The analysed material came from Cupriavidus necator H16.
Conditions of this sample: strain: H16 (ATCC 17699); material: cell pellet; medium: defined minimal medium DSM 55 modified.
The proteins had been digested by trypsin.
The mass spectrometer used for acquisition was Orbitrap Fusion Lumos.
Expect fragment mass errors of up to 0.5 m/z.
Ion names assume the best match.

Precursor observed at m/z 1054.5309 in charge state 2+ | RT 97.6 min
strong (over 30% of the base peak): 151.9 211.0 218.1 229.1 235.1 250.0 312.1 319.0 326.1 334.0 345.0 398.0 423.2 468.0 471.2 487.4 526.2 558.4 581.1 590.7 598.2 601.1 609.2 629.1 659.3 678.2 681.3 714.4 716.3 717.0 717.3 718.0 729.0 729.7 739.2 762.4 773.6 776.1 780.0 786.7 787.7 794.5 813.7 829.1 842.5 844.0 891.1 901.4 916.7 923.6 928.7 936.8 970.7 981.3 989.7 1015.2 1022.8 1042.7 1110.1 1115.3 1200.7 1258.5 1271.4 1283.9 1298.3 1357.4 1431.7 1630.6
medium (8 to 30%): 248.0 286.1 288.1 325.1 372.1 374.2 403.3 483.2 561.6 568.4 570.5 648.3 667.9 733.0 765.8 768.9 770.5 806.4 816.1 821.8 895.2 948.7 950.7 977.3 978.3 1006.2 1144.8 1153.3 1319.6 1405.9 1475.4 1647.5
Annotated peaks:
374.2: y3+ +QVK
487.4: y4+ +I
558.4: y5+ +A
659.3: y6+ +T
716.3: y7+ +G
1431.7: y14+
773.6: y15++ +N
211.0: b2-NH3+
977.3: b9-NH3+
Assignment: VQSM(+15.99)TNTDTVDAIGTAIQVK [90%]
Chemical formula: C87H150N24O34S
Calculated monoisotopic mass: 2107.0467 Da
Matched intensity: 10%
Cleavages seen: 7 of 19
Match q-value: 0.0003
Protein: 4-hydroxy-3-methylbut-2-en-1-yl diphosphate synthase (flavodoxin) (ispG, Q0K962)
Protein positions: 41-60
Protein's organism: Cupriavidus necator
Measured neutral mass: 2107.047 Da
Residues the ladder does not order: V1-T5, T7-I13, Q18-K20